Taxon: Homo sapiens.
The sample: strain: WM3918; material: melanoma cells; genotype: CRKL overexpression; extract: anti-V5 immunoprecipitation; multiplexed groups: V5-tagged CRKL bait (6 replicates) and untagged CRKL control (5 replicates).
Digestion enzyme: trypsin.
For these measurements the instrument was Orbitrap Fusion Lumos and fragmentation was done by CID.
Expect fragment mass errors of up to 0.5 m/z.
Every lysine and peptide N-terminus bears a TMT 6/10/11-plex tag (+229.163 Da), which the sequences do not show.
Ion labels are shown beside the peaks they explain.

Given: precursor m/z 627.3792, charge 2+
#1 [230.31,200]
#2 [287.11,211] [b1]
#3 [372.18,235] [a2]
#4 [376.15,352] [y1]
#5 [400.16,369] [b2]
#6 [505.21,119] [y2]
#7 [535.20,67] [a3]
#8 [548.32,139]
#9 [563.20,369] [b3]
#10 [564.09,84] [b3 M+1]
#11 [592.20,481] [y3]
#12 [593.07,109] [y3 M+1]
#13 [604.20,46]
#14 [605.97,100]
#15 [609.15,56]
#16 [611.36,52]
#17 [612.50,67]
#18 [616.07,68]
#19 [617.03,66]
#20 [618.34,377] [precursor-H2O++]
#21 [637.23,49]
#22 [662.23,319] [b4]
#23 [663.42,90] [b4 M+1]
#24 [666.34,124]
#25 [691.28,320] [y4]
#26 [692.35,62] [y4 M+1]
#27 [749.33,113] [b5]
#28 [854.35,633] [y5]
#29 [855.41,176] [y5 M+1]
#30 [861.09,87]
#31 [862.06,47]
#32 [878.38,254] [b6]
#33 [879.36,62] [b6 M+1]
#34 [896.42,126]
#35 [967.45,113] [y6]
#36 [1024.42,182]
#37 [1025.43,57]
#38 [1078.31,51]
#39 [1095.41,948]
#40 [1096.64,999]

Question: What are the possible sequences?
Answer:
1. GIYVSEK [confident, 99%]

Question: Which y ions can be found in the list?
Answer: y1, y2, y3, y4, y5 and y6.